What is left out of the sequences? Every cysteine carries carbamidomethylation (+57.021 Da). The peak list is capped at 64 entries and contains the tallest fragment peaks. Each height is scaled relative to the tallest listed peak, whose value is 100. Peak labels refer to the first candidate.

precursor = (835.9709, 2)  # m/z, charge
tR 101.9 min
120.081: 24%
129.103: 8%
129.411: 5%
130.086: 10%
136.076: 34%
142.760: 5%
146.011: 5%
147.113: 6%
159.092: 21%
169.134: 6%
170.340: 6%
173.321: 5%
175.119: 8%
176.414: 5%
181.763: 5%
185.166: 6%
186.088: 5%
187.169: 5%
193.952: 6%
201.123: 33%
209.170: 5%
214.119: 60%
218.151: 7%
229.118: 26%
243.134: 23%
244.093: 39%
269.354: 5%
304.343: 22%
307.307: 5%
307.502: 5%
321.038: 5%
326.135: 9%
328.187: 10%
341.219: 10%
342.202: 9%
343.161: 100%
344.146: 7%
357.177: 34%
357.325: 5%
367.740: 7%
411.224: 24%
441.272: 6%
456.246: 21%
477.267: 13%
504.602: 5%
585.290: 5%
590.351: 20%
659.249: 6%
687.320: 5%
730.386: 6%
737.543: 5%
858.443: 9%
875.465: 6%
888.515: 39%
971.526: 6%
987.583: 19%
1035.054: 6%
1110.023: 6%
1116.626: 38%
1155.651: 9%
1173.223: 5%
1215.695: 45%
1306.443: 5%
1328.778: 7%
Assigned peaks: 129.103 y1-H2O, 130.086 y1-NH3, 147.113 y1, 186.088 int AN, 201.123 y2-NH3, 214.119 b2, 218.151 y2, 229.118 int VE, 243.134 int EI, 244.093 int NE, 326.135 b3-NH3, 328.187 int VEV, 341.219 int NII, 342.202 int EIV, 343.161 b3, 357.177 int NEI, 441.272 int IVEV, 456.246 b4, 477.267 y5, 590.351 y6, 888.515 y9, 987.583 y10, 1116.626 y11, 1215.695 y12, 1328.778 y13
Peptide call: VNEIVEVANIISTAAK, 99%
PTMs: none; Chemical formula: C73H127N19O25; Calculated monoisotopic mass: 1669.9251 Da; Matched intensity: 65%; Bond coverage: 10 of 15; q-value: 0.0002

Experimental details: Protein digestion was performed with trypsin. Acquisition was done on Q Exactive.